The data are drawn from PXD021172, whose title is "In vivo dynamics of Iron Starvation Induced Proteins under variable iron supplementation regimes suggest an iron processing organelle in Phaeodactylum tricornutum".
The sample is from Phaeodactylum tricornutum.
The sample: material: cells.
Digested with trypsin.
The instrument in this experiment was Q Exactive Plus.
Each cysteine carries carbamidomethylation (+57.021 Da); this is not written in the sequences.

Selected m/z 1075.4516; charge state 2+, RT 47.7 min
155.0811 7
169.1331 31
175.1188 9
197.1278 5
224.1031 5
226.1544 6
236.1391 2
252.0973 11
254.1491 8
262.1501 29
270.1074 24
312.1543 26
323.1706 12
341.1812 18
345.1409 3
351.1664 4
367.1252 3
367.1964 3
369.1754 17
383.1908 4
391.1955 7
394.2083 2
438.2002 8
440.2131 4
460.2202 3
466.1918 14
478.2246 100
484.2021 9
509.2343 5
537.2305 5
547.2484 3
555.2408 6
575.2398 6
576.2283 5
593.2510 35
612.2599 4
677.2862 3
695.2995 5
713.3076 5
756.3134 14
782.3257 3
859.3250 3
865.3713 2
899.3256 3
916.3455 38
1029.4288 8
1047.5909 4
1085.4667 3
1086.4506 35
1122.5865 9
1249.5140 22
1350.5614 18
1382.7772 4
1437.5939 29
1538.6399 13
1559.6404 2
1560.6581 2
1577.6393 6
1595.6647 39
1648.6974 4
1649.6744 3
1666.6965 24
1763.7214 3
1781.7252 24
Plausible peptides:
* DGPVDAGTSTYGICYN(deam)SESR [99%]
Calculated mass: 2148.8906 Da
Bonds covered: 17 of 19
Protein's organism: Phaeodactylum tricornutum
Peak labels: internal GP = 155.08, internal PV-CO = 169.13, y(1) = 175.12, internal PV = 197.13, b(3)-H2O = 252.10, internal GPV = 254.15, y(2) = 262.15, b(3) = 270.11, internal PVD = 312.15, a(4) = 341.18, internal DAGT = 345.14, b(4)-H2O = 351.17, b(4) = 369.18, internal PVDA = 383.19, y(3) = 391.20, internal PVDAG = 440.21, b(5)-H2O = 466.19, y(4) = 478.22, b(5) = 484.20, b(6)-H2O = 537.23, b(6) = 555.24, y(5)-H2O = 575.24, y(5)-NH3 = 576.23, y(5) = 593.25, b(7) = 612.26, b(8)-H2O = 695.30, b(8) = 713.31, y(6) = 756.31, b(9)-H2O = 782.33, y(7)-NH3 = 899.33, y(7) = 916.35, y(8) = 1029.43, y(9) = 1086.45, y(10) = 1249.51, y(11) = 1350.56, y(12) = 1437.59, y(13) = 1538.64, y(14)-H2O = 1577.64, y(14) = 1595.66, y(15)-H2O = 1648.70, y(15)-NH3 = 1649.67, y(15) = 1666.70, y(16)-H2O = 1763.72, y(16) = 1781.73